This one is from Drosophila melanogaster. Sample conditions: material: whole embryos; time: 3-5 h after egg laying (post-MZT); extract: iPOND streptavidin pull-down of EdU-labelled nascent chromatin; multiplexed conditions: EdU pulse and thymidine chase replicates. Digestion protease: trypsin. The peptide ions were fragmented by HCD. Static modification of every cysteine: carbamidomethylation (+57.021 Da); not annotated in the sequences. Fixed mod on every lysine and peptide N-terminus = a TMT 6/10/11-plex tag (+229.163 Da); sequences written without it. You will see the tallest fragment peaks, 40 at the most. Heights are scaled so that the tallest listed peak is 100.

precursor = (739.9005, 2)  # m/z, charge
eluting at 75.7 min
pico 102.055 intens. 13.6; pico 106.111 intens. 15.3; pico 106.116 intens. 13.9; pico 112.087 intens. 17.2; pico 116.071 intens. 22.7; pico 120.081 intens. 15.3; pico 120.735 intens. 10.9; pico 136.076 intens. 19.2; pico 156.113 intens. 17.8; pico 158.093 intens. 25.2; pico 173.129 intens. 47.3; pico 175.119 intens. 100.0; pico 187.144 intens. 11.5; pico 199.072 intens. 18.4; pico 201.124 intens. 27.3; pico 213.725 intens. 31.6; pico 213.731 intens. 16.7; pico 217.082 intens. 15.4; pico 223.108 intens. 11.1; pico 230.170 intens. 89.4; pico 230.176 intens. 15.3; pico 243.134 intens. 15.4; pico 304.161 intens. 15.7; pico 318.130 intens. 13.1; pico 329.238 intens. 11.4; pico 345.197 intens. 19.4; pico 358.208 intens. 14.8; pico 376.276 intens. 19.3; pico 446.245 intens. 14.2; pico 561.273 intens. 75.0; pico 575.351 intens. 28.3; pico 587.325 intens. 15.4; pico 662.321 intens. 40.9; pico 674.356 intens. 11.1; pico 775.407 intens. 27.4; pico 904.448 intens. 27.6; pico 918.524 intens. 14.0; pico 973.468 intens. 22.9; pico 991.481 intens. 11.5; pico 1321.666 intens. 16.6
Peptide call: DTDTLESLSLR
Certainty: secure, 99%
Modifications: only the fixed ones | Chemical formula: C59[13C]4H108N15[15N]O24 | Monoisotopic mass: 1477.7827 Da | Precursor mass error: +2.5 ppm | Matched intensity: 70% | Backbone bonds with an ion: 8 of 10 | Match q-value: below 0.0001 | Order taken from the database: L8-L10
Ions assigned: 175.119 -> y1, 230.170 -> intact tag, 561.273 -> b3, 173.129 -> int(SL-CO), 662.321 -> b4, 575.351 -> y5, 904.448 -> b6, 775.407 -> b5, 201.124 -> int(SL), 158.093 -> y1-NH3, 973.468 -> b7-H2O, 345.197 -> b1, 199.072 -> int(TD-H2O), 112.087 -> imm(R-NH3), 217.082 -> int(TD), 243.134 -> int(LE), 358.208 -> y3-NH3, 446.245 -> b2, 918.524 -> y8, 102.055 -> imm(E), 318.130 -> int(TDT), 991.481 -> b7